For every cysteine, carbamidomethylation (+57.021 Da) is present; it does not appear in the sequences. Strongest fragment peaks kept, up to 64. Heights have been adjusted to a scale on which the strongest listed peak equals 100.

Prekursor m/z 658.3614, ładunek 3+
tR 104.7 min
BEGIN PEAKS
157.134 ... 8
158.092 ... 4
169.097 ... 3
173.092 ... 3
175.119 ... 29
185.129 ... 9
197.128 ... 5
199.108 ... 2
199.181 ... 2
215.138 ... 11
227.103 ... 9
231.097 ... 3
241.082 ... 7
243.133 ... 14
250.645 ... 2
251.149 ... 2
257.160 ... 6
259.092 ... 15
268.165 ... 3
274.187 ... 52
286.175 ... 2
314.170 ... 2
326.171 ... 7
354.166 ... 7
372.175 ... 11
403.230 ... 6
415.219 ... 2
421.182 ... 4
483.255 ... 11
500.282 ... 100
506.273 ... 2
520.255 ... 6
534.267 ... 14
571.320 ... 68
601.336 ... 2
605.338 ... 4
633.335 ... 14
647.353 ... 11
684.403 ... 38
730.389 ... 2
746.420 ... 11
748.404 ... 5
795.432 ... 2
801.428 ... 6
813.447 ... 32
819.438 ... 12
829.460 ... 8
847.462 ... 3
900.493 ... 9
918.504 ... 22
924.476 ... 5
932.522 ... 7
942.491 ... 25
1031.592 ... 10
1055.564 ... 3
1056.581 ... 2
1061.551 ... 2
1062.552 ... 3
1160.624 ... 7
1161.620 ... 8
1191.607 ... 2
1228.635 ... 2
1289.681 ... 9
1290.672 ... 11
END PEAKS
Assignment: VPADHLITALEELAPEVR
Estimated confidence: 99%
Mods: none; Molecular formula: C88H145N23O28; Calculated mass: 1972.0629 Da; Mass error: -0.3 ppm; Matched intensity: 92%; Bonds covered: 15 of 17; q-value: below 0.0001; Order taken from the database: V1-P2, D4-H5
Matched peaks: int. AL-CO (157.134), y1-NH3 (158.092), int. PA (169.097), int. TA (173.092), y1 (175.119), int. AL (185.129), b2 (197.128), int. PE-CO (199.108), int. IT (215.138), int. PE (227.103), int. EE-CO (231.097), int. EE-H2O (241.082), int. LE (243.133), y4++ (250.645), int. HL (251.149), y2-NH3 (257.160), int. EE (259.092), b3 (268.165), y2 (274.187), int. ITA (286.175), int. ALE (314.170), int. PEV (326.171), int. LEE-H2O (354.166), int. LEE (372.175), y3 (403.230), int. TALE (415.219), int. PADH (421.182), y4-NH3 (483.255), y4 (500.282), b5 (520.255), int. PADHL (534.267), y5 (571.320), a6 (605.338), b6 (633.335), int. PADHLI (647.353), y6 (684.403), b7 (746.420), y7-H2O (795.432), y7 (813.447), b8-H2O (829.460), b8 (847.462), b9-H2O (900.493), b9 (918.504), y8-H2O (924.476), y8 (942.491), b10 (1031.592), y9 (1055.564), b11 (1160.624), b11 iso1 (1161.620), b12 (1289.681)

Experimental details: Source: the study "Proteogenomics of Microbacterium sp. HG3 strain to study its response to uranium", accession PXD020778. Species: Microbacterium sp. Conditions of this sample: strain: HG3. Digested with trypsin. The data come from Q Exactive HF.